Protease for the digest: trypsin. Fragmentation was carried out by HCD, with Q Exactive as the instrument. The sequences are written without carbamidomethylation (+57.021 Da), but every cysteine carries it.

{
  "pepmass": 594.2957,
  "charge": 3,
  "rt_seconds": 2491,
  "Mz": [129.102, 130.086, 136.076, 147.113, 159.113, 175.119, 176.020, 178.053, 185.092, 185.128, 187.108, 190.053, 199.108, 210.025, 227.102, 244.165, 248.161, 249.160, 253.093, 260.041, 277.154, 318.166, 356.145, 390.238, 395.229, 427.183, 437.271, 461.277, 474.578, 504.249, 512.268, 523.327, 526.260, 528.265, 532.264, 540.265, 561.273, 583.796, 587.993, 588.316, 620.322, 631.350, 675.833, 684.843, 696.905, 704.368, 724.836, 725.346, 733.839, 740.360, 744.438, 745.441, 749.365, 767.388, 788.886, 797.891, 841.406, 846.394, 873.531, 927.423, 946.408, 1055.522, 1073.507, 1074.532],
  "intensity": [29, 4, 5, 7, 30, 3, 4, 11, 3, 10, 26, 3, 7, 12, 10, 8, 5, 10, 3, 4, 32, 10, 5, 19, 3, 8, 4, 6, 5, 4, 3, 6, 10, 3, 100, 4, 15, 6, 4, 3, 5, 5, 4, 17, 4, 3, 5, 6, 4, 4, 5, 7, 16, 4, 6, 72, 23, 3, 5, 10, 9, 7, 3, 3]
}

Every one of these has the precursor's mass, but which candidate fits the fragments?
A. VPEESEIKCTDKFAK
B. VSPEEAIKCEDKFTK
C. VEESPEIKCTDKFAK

B, namely VSPEEAIKCEDKFTK. Matched b and y fragment ions: 3 for A, 14 for B and 3 for C.

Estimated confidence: 99%
Labelled peaks: y1 at 147.113, y2 at 248.161, y3 at 395.229, y4 at 523.327, y6 at 767.388, y7 at 927.423, y8 at 1055.522, y8²⁺ at 528.265, y10²⁺ at 620.322, y11²⁺ at 684.843, y12²⁺ at 749.365, y13²⁺ at 797.891, y13³⁺ at 532.264, y14²⁺ at 841.406, y14³⁺ at 561.273, b2 at 187.108, y1-H2O at 129.102, y1-NH3 at 130.086, y11-H2O²⁺ at 675.833, y12-H2O²⁺ at 740.360, y13-H2O²⁺ at 788.886, a2 at 159.113, int(PEE) at 356.145, int(PEEA) at 427.183, int(PEEAI) at 540.265